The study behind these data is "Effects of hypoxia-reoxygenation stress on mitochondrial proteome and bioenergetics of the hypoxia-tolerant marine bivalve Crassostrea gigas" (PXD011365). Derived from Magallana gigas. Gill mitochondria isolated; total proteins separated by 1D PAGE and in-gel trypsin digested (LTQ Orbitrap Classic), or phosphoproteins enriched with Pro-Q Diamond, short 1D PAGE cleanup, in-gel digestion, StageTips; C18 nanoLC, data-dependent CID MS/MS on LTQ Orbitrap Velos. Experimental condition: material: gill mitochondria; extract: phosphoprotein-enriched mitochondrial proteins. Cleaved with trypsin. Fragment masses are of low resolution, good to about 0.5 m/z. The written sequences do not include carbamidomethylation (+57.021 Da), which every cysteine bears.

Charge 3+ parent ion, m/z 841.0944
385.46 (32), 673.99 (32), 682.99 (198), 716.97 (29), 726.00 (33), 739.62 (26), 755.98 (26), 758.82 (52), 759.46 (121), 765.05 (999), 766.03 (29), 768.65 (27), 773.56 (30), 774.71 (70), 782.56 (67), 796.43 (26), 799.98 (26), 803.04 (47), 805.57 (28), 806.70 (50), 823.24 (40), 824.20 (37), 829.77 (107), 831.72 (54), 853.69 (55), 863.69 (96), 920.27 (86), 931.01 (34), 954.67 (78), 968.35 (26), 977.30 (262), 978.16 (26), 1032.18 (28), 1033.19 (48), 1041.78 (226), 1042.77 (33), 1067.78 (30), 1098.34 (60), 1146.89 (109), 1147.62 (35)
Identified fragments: 755.98 y13²⁺, 806.70 y14²⁺ +T, 863.69 y15²⁺ +N, 920.27 y16²⁺ +L, 977.30 y17²⁺ +N, 1041.78 y18²⁺ +E, 1098.34 y19²⁺ +L, 1146.89 y20²⁺ +P, 765.05 y20³⁺, 796.43 b7
ID: DNPLENLNTAFDVAEKHLDIPR - 0.90
Molecular formula: C110H173N31O37
Monoisotopic mass: 2520.2609 Da
Precursor mass error: +0.2 ppm
Explained intensity: 57%
Bond coverage: 8 of 21
Protein: Alpha-actinin, sarcomeric (CGI_10003110, K1RH58)
Protein positions: 188-209
Species: Magallana gigas
Order not shown by the fragments: D1-N2, A10-R22